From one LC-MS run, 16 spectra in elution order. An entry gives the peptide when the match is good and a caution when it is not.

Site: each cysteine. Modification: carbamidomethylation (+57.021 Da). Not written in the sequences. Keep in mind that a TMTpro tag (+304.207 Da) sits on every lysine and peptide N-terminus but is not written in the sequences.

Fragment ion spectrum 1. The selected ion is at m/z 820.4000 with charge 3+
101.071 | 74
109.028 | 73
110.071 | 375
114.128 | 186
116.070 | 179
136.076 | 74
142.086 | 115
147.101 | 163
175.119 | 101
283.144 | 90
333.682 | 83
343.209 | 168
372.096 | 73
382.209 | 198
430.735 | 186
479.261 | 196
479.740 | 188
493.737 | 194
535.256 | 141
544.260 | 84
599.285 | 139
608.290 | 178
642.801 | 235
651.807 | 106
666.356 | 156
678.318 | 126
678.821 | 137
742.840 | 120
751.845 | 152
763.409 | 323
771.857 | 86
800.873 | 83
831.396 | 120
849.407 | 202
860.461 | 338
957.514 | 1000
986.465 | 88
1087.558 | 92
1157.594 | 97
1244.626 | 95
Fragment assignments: 957.514 = y9, 110.071 = immonium H, 860.461 = y8, 763.409 = y7, 642.801 = b8-H2O(2+), 849.407 = b4, 382.209 = y7(2+), 479.261 = y9(2+), 493.737 = b5(2+), 430.735 = y8(2+), 608.290 = b7(2+), 343.209 = y3, 666.356 = y6, 751.845 = b10(2+), 535.256 = b6-H2O(2+), 599.285 = b7-H2O(2+), 678.821 = b9-H2O(2+) 13C, 678.318 = b9-H2O(2+), 831.396 = b4-H2O, 742.840 = b10-H2O(2+), 651.807 = b8(2+), 175.119 = y1, 1157.594 = y11, 1244.626 = y12, 986.465 = b5, 544.260 = b6(2+), 333.682 = y6(2+), 136.076 = immonium Y, 101.071 = immonium Q
Peptide: Y[Phospho]STLHTQSAEPPPPPEPAR
Posterior probability: 0.99
Observed mass: 2458.178 Da

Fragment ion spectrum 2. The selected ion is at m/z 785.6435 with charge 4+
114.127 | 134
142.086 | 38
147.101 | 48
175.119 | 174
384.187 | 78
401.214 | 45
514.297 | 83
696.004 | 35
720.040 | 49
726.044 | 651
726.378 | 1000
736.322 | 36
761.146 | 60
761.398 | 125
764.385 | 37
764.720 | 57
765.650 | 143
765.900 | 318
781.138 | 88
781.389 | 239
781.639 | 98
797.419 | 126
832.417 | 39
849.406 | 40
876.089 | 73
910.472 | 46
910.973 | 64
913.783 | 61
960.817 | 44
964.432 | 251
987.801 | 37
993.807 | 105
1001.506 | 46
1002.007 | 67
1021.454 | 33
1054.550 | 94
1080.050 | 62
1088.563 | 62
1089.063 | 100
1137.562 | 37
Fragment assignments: 726.378 = y20(3+) 13C, 726.044 = y20(3+), 964.432 = b5, 781.389 = precursor-NH3(4+), 175.119 = y1, 797.419 = y14(2+), 761.398 = precursor-H3PO4(4+) 13C, 1089.063 = y20(2+) 13C, 781.639 = precursor-NH3(4+) 13C, 1054.550 = y9, 781.138 = precursor-H2O(4+), 514.297 = y4, 384.187 = y3-NH3, 876.089 = b21(3+), 910.973 = y16-NH3(2+) 13C, 1080.050 = y20-NH3(2+), 1088.563 = y20(2+), 913.783 = b22(3+), 761.146 = precursor-H3PO4(4+), 764.720 = y21(3+) 13C, 910.472 = y16-NH3(2+), 401.214 = y3, 849.406 = b4, 1137.562 = y21-NH3(2+), 764.385 = y21(3+), 736.322 = b3, 696.004 = b16(3+), 1021.454 = b6
Peptide: TY[Phospho]SIDGPNASRPQSARPSINEIPER
Posterior probability: 0.90
Observed mass: 3138.545 Da

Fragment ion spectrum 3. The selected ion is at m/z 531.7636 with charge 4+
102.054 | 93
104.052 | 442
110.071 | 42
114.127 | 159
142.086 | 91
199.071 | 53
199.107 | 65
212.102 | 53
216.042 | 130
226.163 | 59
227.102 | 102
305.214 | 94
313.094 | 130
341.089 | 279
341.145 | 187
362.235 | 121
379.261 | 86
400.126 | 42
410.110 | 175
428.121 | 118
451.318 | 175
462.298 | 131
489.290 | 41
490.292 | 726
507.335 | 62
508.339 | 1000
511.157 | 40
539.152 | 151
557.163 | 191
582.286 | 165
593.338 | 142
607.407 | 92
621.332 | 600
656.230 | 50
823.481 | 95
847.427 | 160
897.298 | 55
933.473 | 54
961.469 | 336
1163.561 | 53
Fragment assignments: 508.339 = y2, 490.292 = b2, 621.332 = b3, 104.052 = immonium M, 961.469 = b6, 341.089 = internal PY[Phospho], 557.163 = internal PY[Phospho]SE, 341.145 = internal PEN, 451.318 = y1, 410.110 = internal PY[Phospho]S-H2O, 582.286 = y7(2+), 847.427 = b5, 593.338 = a3, 462.298 = a2, 216.042 = immonium Y(ph), 313.094 = internal PY[Phospho]-CO, 362.235 = b1, 428.121 = internal PY[Phospho]S, 227.102 = internal PE, 823.481 = y5, 305.214 = cleaved tag, 102.054 = immonium E, 607.407 = y3, 199.107 = internal PE-CO, 226.163 = y1(2+), 933.473 = a6, 212.102 = internal NP, 1163.561 = y7, 656.230 = internal PY[Phospho]SEV
Peptide: GQMPENPY[Phospho]SEVGK
Posterior probability: 0.98
Observed mass: 2123.025 Da

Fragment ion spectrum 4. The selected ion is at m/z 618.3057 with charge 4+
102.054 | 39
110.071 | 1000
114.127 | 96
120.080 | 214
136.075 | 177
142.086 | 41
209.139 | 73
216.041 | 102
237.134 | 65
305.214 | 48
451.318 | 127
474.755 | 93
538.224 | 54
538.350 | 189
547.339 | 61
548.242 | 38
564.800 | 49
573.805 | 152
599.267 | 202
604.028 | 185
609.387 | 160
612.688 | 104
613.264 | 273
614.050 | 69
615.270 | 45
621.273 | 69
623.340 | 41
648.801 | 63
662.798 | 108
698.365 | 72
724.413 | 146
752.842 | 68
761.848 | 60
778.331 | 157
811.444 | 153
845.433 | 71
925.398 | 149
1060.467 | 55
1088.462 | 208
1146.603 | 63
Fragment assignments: 110.071 = immonium H, 613.264 = b6(2+), 120.080 = immonium F, 1088.462 = b5, 538.350 = y2, 136.075 = immonium Y, 609.387 = y3, 778.331 = b3, 811.444 = y5, 573.805 = y8(2+), 925.398 = b4, 724.413 = y4, 451.318 = y1, 662.798 = b7(2+), 216.041 = immonium Y(ph), 474.755 = y6(2+), 209.139 = internal HV-CO, 614.050 = precursor-NH3(4+), 621.273 = b12(3+), 752.842 = b9-H2O(2+), 237.134 = internal HV, 1146.603 = y8, 761.848 = b9(2+), 1060.467 = a5, 538.224 = internal PTHSD, 564.800 = y8-H2O(2+), 305.214 = cleaved tag, 623.340 = y9(2+), 102.054 = immonium E, 548.242 = b1
Peptide: Y[Phospho]TEFYHVPTHSDASK
Posterior probability: 0.90
Not ruled out: YTEFY[Phospho]HVPTHSDASK (prob. 0.10)
The doubt is over which residue is modified.
Observed mass: 2469.194 Da

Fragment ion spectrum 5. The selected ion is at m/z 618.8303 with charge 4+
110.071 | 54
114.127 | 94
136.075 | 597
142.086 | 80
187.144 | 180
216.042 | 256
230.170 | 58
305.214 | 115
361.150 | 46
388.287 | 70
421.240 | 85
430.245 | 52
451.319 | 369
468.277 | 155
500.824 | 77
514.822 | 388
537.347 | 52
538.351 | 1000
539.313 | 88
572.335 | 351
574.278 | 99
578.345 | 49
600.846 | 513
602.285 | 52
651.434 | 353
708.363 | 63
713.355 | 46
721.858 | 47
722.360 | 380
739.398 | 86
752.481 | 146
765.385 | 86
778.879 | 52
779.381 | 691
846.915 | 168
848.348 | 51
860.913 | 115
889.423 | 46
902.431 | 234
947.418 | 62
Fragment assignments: 538.351 = y2, 779.381 = b8(2+), 136.075 = immonium Y, 600.846 = b6(2+), 514.822 = b4(2+), 722.360 = b7(2+), 451.319 = y1, 651.434 = y3, 572.335 = b5(2+), 216.042 = immonium Y(ph), 902.431 = b10-H2O(2+), 468.277 = b1, 752.481 = y4, 860.913 = b9(2+), 305.214 = cleaved tag, 539.313 = b2, 713.355 = b7-H2O(2+)
Peptide: YAGKDGY[Phospho]NYTLSK
Posterior probability: 0.85
Not ruled out: YAGKDGYNY[Phospho]TLSK (prob. 0.10)
The doubt is over which residue is modified.
Observed mass: 2471.292 Da

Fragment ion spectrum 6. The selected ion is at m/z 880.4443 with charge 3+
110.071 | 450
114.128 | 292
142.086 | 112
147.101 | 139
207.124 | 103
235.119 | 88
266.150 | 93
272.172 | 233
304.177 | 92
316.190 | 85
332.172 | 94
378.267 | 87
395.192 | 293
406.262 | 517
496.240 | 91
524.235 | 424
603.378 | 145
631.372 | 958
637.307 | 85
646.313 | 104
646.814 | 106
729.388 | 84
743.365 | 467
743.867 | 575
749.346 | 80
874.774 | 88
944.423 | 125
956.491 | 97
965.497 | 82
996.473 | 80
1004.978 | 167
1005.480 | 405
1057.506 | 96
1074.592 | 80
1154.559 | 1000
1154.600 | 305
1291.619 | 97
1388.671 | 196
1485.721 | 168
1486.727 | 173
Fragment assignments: 1154.559 = y9, 631.372 = b3, 743.867 = y12(2+) 13C, 406.262 = b1, 743.365 = y12(2+), 110.071 = immonium H, 524.235 = internal PPAEE, 1154.600 = b8, 395.192 = internal PPAE, 272.172 = y2, 1388.671 = y11, 1486.727 = y12 13C, 1485.721 = y12, 1004.978 = y17(2+), 603.378 = a3, 944.423 = y7, 646.814 = y10(2+) 13C, 646.313 = y10(2+), 207.124 = internal PH-CO, 1291.619 = y10, 1057.506 = y8, 332.172 = internal PPH, 266.150 = internal PPA, 235.119 = internal PH, 874.774 = precursor-NH3(3+), 378.267 = a1, 637.307 = y10-H2O(2+), 996.473 = y17-NH3(2+)
Peptide: TPQPPAEEPPHPLTY[Phospho]SQLPR
Posterior probability: 0.90
Observed mass: 2638.311 Da

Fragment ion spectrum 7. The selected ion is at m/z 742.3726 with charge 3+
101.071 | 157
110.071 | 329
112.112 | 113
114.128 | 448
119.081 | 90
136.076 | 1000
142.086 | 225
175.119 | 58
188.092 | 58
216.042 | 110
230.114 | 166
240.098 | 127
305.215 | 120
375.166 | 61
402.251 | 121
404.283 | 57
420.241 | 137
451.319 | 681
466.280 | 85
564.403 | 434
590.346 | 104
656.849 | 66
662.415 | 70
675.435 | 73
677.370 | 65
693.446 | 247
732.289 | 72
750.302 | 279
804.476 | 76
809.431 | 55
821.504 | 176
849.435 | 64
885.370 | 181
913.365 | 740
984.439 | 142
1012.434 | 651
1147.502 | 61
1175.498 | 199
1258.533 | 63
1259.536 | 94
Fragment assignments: 136.076 = immonium Y, 913.365 = b4, 451.319 = y1, 1012.434 = b5, 564.403 = y2, 750.302 = b3, 693.446 = y3, 1175.498 = b6, 885.370 = a4, 821.504 = y4, 230.114 = internal TQ, 101.071 = immonium Q, 984.439 = a5, 420.241 = b1, 402.251 = y4-H2O(2+), 305.215 = cleaved tag, 216.042 = immonium Y(ph), 1259.536 = b7-H2O 13C, 466.280 = y5-H2O(2+), 804.476 = y4-NH3, 675.435 = y3-H2O, 732.289 = b3-H2O, 1258.533 = b7-H2O, 1147.502 = a6
Peptide: DSY[Phospho]YVYTQQELK
Posterior probability: 0.99
Observed mass: 2224.096 Da

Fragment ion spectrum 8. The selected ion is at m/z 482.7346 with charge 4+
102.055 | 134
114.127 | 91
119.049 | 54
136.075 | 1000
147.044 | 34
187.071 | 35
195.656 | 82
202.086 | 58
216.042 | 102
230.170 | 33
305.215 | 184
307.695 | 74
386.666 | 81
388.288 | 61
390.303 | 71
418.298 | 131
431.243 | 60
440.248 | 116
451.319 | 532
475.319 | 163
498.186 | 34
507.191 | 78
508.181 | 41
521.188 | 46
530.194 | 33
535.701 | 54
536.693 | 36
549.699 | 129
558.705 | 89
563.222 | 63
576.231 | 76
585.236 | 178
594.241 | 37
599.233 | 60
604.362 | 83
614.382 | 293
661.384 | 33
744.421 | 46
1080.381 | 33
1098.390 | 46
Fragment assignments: 136.075 = immonium Y, 451.319 = y1, 614.382 = y2, 305.215 = cleaved tag, 475.319 = b2, 102.055 = immonium E, 418.298 = b1, 216.042 = immonium Y(ph), 604.362 = b3, 307.695 = y2(2+), 390.303 = a1, 187.071 = internal GE, 661.384 = b4
Peptide: LGEGS[Phospho]Y[Phospho]GSVYK
Posterior probability: 0.55
Not ruled out: LGEGSY[Phospho]GS[Phospho]VYK (prob. 0.40)
The doubt is over which residue is modified.
Observed mass: 1926.909 Da

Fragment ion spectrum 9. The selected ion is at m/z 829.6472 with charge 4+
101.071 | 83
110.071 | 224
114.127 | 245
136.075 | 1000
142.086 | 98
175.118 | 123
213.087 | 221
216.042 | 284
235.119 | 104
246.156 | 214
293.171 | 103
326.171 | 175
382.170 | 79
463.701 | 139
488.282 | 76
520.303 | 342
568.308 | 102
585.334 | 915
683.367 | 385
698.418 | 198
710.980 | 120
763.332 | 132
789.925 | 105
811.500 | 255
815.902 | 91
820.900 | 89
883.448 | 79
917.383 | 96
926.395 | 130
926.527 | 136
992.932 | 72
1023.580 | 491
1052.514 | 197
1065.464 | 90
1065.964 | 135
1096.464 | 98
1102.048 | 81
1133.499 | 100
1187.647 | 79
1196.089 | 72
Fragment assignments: 136.075 = immonium Y, 585.334 = y5, 1023.580 = y9, 683.367 = b3, 520.303 = b2, 216.042 = immonium Y(ph), 811.500 = y7, 110.071 = immonium H, 213.087 = internal PD, 246.156 = y2, 698.418 = y6, 326.171 = internal PDL, 926.527 = y8, 1065.964 = b16(2+) 13C, 926.395 = b4, 175.118 = y1, 235.119 = internal HP, 293.171 = y5(2+), 568.308 = y5-NH3, 1096.464 = b6-H2O, 1065.464 = b16(2+), 101.071 = immonium Q, 488.282 = y4
Peptide: SQYY[Phospho]STVGGSHPHSEQYPDLLPLEAR
Posterior probability: 0.60
Not ruled out: SQY[Phospho]YSTVGGSHPHSEQYPDLLPLEAR (prob. 0.30)
The doubt is over which residue is modified.
Observed mass: 3314.560 Da

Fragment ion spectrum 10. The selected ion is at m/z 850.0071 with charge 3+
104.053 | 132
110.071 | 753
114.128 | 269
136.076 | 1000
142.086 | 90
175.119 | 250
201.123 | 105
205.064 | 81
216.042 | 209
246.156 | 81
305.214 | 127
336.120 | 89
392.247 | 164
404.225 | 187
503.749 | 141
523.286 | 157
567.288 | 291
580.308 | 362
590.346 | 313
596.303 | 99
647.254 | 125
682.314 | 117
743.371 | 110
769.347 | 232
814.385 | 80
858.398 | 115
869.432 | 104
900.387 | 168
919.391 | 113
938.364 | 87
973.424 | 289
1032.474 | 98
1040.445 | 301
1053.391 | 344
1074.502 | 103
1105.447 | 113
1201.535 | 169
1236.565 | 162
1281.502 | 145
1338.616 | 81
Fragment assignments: 136.076 = immonium Y, 580.308 = b3, 1040.445 = y10-CH4SO, 567.288 = y5, 973.424 = b6, 175.119 = y1, 769.347 = y7, 216.042 = immonium Y(ph), 404.225 = y4, 1201.535 = b8, 900.387 = y8, 392.247 = b1, 523.286 = b2, 104.053 = immonium M, 305.214 = cleaved tag, 682.314 = y6, 858.398 = b5, 743.371 = b4, 336.120 = internal GYD, 205.064 = internal GM[Oxidation], 246.156 = y2
Peptide: SMGYDDLDY[Phospho]GM[Oxidation]MSDYGTAR
Posterior probability: 0.98
Observed mass: 2546.999 Da

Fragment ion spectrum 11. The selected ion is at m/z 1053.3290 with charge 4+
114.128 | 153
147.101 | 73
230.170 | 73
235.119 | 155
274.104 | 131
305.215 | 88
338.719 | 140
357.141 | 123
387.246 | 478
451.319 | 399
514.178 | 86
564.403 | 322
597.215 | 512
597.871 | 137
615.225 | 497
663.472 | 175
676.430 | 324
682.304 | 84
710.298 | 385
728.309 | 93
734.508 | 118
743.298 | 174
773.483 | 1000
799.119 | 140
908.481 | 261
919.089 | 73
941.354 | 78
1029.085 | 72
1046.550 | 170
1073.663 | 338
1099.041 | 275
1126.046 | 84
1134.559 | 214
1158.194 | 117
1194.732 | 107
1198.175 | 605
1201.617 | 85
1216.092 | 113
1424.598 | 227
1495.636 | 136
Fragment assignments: 1198.175 = b12(2+), 451.319 = y1, 1073.663 = y7, 564.403 = y2, 908.481 = y13(2+), 663.472 = y3, 743.298 = internal PHTYED, 1046.550 = b18(3+), 799.119 = b12(3+), 597.871 = b5(2+), 734.508 = y4, 1194.732 = b5, 305.215 = cleaved tag, 919.089 = b8(2+)
Peptide: SEQLKPLKTY[Phospho]VDPHTYEDPNQAVLK
Posterior probability: 0.85
Not ruled out: another sequence or form (prob. 0.15)
Observed mass: 4209.287 Da

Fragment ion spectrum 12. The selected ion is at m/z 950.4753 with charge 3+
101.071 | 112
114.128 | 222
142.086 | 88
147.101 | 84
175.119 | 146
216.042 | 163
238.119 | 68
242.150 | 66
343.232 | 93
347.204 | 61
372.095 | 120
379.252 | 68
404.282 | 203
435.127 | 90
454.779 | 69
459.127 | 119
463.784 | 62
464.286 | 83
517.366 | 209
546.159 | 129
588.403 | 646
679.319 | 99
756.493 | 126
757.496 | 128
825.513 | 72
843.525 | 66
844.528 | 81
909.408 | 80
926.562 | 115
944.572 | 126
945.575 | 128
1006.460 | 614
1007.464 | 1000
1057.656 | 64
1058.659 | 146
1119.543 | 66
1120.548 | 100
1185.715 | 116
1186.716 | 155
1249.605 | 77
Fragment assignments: 588.403 = b3, 1006.460 = y9, 517.366 = b2, 404.282 = b1, 216.042 = immonium Y(ph), 1186.716 = b9 13C, 175.119 = y1, 546.159 = internal QSSY[Phospho], 945.575 = b7 13C, 756.493 = b5, 944.572 = b7, 372.095 = internal Y[Phospho]Q, 459.127 = internal SY[Phospho]Q, 1185.715 = b9, 926.562 = b7-H2O, 101.071 = immonium Q, 679.319 = y6, 909.408 = y8, 825.513 = b6-H2O, 1119.543 = y10, 242.150 = internal LQ, 843.525 = b6, 1057.656 = b8, 347.204 = y3
Peptide: VLAPASTLQSSY[Phospho]QIPTENSMTAR
Posterior probability: 0.85
Not ruled out: VLAPASTLQSS[Phospho]YQIPTENSMTAR (prob. 0.10); VLAPASTLQS[Phospho]SYQIPTENSMTAR (prob. 0.05)
The doubt is over which residue is modified.
Observed mass: 2848.404 Da

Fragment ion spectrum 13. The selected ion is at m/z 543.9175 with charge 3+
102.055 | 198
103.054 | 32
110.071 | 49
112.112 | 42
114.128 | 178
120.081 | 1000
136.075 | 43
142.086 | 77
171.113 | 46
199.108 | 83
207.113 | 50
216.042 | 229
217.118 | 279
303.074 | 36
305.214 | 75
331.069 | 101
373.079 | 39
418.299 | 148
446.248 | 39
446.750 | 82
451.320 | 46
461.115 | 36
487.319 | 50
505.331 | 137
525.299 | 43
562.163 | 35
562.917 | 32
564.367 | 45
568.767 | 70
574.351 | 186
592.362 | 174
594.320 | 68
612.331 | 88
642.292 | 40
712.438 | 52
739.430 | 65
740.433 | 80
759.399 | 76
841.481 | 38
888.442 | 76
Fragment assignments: 120.081 = immonium F, 217.118 = y2, 216.042 = immonium Y(ph), 102.055 = y1-H2O, 574.351 = b3-H2O, 592.362 = b3, 418.299 = b1, 505.331 = b2, 331.069 = internal SY[Phospho], 199.108 = y2-H2O, 305.214 = cleaved tag, 739.430 = b4, 487.319 = b2-H2O, 564.367 = a3, 136.075 = immonium Y, 373.079 = internal Y[Phospho]E, 303.074 = internal SY[Phospho]-CO
Peptide: LSSFTSY[Phospho]ENPT
Posterior probability: 0.80
Not ruled out: LSSFT[Phospho]SYENPT (prob. 0.10); LSSFTS[Phospho]YENPT (prob. 0.10)
The doubt is over which residue is modified.
Observed mass: 1628.731 Da

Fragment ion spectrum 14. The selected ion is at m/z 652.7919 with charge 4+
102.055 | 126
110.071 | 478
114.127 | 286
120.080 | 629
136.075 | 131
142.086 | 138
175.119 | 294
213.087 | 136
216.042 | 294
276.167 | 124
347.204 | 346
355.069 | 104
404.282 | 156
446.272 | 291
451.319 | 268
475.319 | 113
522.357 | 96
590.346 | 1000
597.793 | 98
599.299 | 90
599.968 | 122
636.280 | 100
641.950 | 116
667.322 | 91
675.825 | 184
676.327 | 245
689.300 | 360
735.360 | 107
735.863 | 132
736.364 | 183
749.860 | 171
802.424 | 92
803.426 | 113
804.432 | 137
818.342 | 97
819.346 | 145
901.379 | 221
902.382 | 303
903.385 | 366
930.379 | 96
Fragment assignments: 590.346 = b3, 120.080 = immonium F, 110.071 = immonium H, 689.300 = y5, 347.204 = y3, 216.042 = immonium Y(ph), 175.119 = y1, 446.272 = y4, 901.379 = y7-H3PO4, 404.282 = b1, 213.087 = internal DP, 136.075 = immonium Y, 102.055 = immonium E, 276.167 = y2, 475.319 = b2, 818.342 = y6, 802.424 = b5
Peptide: VADPDHDHTGFLT[Phospho]EY[Phospho]VATR
Posterior probability: 0.90
Not ruled out: VADPDHDHT[Phospho]GFLTEY[Phospho]VATR (prob. 0.10)
The doubt is over which residue is modified.
Observed mass: 2607.138 Da

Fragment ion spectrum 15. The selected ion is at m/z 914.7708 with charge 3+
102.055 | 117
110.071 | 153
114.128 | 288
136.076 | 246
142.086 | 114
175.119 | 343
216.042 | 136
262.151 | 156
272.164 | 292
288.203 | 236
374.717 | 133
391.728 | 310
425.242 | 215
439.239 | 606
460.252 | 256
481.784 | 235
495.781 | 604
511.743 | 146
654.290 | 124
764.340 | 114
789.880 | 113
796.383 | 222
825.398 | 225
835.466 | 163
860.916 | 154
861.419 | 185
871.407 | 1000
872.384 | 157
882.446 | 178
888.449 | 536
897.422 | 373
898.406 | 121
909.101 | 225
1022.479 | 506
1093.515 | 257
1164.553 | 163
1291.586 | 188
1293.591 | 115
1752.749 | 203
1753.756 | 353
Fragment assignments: 439.239 = b5(2+), 495.781 = b6(2+), 1022.479 = y8, 1753.756 = y14 13C, 175.119 = y1, 1093.515 = y9, 136.076 = immonium Y, 288.203 = y2, 825.398 = b11(2+), 909.101 = precursor-NH3(3+), 796.383 = y6, 1752.749 = y14, 861.419 = b12(2+) 13C, 1164.553 = y10, 860.916 = b12(2+), 511.743 = y8(2+), 216.042 = immonium Y(ph), 374.717 = b4(2+), 102.055 = immonium E, 789.880 = b10(2+)
Peptide: ATRDELPY[Phospho]TFAAPESYEELR
Posterior probability: 0.90
Observed mass: 2741.291 Da

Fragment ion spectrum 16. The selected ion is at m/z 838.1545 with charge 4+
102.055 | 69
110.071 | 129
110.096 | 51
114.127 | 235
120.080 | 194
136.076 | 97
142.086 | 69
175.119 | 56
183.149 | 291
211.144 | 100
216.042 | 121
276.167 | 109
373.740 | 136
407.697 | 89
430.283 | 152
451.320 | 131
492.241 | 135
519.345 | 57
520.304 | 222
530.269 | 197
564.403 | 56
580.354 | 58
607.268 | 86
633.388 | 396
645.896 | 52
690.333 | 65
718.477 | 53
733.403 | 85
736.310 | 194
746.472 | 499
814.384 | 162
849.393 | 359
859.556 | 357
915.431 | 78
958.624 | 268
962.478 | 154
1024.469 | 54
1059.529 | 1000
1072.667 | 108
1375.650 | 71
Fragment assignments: 1059.529 = y9, 746.472 = b4, 633.388 = b3, 849.393 = y7, 859.556 = b5, 183.149 = internal PL-CO, 958.624 = b6, 520.304 = b2, 530.269 = y9(2+), 736.310 = y6, 962.478 = y8, 492.241 = y4, 216.042 = immonium Y(ph), 276.167 = y2, 1072.667 = b7, 211.144 = internal PL, 136.076 = immonium Y, 607.268 = y5, 1375.650 = y12, 102.055 = immonium E, 175.119 = y1, 718.477 = a4
Peptide: SQLLLVNSTQDNNY[Phospho]GCVPLLEDSETR
Posterior probability: 0.85
Not ruled out: SQLLLVNST[Phospho]QDNNYGCVPLLEDSETR (prob. 0.10)
The doubt is over which residue is modified.
Observed mass: 3348.589 Da

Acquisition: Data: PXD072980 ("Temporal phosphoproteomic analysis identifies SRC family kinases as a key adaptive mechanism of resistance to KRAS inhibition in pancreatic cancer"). The sample originates from Homo sapiens. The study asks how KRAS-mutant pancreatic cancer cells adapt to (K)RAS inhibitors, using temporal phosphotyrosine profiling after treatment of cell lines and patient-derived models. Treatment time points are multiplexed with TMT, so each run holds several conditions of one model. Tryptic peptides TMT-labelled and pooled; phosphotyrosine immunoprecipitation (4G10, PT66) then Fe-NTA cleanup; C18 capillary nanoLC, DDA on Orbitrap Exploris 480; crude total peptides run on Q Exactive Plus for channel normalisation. Sample conditions: strain: Panc 04.03; material: pancreatic cancer cells. Cleavage enzyme: trypsin. Fragmentation by HCD; spectra measured on Orbitrap Exploris 480.